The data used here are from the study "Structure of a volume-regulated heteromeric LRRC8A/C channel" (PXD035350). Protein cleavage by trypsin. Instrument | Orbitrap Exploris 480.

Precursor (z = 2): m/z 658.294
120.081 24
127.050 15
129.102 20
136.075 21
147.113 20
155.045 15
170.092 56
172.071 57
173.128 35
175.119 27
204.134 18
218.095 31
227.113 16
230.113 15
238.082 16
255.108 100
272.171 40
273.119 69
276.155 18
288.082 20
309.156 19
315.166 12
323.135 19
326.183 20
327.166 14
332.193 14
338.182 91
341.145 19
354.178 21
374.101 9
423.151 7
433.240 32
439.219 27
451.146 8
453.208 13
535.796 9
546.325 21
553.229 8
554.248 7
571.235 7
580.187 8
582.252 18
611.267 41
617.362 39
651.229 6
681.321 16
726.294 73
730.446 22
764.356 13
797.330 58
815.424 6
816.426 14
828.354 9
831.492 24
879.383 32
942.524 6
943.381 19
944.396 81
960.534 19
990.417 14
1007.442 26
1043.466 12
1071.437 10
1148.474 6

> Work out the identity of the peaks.
147.113 → y1
276.155 → y2
439.219 → y3
554.248 → y4
611.267 → y5
726.294 → y6
797.330 → y7
944.396 → y8
1043.466 → y9
172.071 → b2
273.119 → b3
129.102 → y1-H2O
155.045 → b2-NH3
255.108 → b3-H2O
354.178 → b4-H2O
288.082 → int N[Deamidated]GD
315.166 → int NTV
451.146 → int N[Deamidated]GDY
120.081 → Imm-F
136.075 → Imm-Y

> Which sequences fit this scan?
1. GNTVFAN[Deamidated]GDYEK (very strong)

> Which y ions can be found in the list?
y1, y2, y3, y4, y5, y6, y7, y8 and y9.

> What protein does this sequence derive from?
Intraflagellar transport protein 88 homolog (IFT88, Q13099, Homo sapiens), residues 491 to 502 (other genes whose proteins hold it: 1).

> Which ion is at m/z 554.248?
Identity of m/z 554.248: y4 - the last 4 residues (DYEK), charge 1+.

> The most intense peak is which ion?
m/z 255.108 is labelled b3-H2O, which refers to the first 3 residues (GNT), charge 1+ after loss of water.